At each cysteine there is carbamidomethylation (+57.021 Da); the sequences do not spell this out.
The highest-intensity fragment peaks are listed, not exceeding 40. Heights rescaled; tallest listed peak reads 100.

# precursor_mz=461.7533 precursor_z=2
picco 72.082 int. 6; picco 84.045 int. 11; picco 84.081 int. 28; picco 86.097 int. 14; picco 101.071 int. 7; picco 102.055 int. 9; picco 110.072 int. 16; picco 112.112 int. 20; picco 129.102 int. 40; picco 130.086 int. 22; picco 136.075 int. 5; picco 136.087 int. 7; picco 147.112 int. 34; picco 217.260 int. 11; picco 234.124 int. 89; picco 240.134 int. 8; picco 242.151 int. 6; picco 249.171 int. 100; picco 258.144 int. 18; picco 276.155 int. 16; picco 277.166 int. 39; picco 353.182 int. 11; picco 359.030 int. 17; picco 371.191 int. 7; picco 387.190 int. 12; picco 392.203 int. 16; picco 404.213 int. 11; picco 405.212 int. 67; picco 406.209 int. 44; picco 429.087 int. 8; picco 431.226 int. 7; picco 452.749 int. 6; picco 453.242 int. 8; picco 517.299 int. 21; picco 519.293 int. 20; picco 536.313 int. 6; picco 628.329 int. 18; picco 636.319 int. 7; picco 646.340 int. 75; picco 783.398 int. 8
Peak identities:
147.112,y1 +K
276.155,y2 +E
404.213,y3 +Q
517.299,y4 +L
646.340,y5 +E
783.398,y6 +H
392.203,y6++
277.166,b2 +[+26.0157]-LH
406.209,b3 +E
519.293,b4 +L
129.102,y1-H2O
130.086,y1-NH3
258.144,y2-H2O
387.190,y3-NH3
628.329,y5-H2O
112.112,a1
249.171,a2
452.749,parent-H2O++
453.242,parent-NH3++
242.151,int LQ
353.182,int ELQ-H2O
371.191,int ELQ
84.045,immonium E-H2O
84.081,immonium K-NH3
86.097,immonium L/I
101.071,immonium Q
102.055,immonium E
110.072,immonium H
Candidates, best first:
* [+26.0157]-LHELQEK (90%)
Matched intensity: 73% | Cleavages seen: 6 of 6 | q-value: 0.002 | Organism: Homo sapiens | Observed mass: 921.492 Da

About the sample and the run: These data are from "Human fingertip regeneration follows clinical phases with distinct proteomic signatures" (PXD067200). This sample is of Homo sapiens origin. Conditions of this sample: material: wound fluid; clinical group: fingertip amputation wound; treatment: silicone finger cap. The protease used was trypsin. The mass spectrometer used for acquisition was Q Exactive HF.